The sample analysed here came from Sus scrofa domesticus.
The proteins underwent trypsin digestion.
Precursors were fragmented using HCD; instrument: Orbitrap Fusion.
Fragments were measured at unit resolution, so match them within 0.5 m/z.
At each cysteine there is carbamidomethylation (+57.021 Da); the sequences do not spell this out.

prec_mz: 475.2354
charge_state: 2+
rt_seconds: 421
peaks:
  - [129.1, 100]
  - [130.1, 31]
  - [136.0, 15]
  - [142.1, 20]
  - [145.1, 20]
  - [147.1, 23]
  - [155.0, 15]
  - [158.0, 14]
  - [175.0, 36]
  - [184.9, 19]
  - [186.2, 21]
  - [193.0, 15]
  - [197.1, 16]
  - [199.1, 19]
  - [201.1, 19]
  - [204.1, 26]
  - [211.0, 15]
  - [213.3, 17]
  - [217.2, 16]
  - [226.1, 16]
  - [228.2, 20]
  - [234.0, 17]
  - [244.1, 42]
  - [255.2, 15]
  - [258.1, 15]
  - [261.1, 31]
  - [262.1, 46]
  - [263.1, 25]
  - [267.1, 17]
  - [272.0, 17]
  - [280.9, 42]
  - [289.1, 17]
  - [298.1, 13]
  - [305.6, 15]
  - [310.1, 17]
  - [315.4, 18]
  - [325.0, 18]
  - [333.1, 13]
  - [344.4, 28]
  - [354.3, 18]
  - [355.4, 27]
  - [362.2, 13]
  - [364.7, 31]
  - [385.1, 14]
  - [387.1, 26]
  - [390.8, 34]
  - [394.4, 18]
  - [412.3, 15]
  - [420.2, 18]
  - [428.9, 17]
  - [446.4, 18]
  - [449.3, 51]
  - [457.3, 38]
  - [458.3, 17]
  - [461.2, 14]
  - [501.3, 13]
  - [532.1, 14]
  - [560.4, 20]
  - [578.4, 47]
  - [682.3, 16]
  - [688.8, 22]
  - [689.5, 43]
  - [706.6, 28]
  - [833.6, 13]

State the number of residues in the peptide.
It has 10 residues.

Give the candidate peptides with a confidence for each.
SGVQESTGGK (99%)

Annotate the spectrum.
y1-H2O at 129.1, b2 at 145.1, y1 at 147.1, y2-H2O at 186.2, y2 at 204.1, b3-H2O at 226.1, b3 at 244.1, y3 at 261.1, y4 at 362.2, y5 at 449.3, b5 at 501.3, y6 at 578.4, b7 at 689.5